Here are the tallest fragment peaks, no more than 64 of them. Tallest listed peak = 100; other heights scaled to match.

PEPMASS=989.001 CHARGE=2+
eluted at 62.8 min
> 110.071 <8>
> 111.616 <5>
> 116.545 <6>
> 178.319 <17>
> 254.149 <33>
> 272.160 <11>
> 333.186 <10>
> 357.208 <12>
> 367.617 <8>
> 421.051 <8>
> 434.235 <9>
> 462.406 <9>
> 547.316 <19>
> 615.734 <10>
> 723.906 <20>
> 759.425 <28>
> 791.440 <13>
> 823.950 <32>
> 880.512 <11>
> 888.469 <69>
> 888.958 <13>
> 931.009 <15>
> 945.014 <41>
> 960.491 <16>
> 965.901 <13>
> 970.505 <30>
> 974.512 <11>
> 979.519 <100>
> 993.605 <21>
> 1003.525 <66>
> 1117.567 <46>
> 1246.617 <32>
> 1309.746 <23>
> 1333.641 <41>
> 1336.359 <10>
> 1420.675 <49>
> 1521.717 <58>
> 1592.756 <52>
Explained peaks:
- 333.186: y3
- 434.235: y4
- 547.316: y5
- 791.440: y7
- 1003.525: y9
- 1117.567: y10
- 1246.617: y11
- 1333.641: y12
- 1420.675: y13
- 1521.717: y14
- 1592.756: y15
- 272.160: b3
- 254.149: b3-18
Ranking:
- VTAIATSSENPDMILTASR [99%]
Chemical formula: C82H141N23O31S
Calculated mass: 1975.9885 Da
Bonds covered: 12 of 18
Order not fixed by the main ion series: V1-A3, P11-D12, M13-I14, A17-R19

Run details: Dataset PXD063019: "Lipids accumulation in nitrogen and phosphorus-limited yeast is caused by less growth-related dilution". The study covers Yarrowia lipolytica and Rhodotorula toruloides. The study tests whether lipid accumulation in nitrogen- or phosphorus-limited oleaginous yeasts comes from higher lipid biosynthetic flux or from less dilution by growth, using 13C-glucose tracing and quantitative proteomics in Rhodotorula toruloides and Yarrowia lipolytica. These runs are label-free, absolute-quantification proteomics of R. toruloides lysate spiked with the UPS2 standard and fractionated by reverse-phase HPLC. Proteins were proteolysed with trypsin. Spectra were acquired by HCD fragmentation.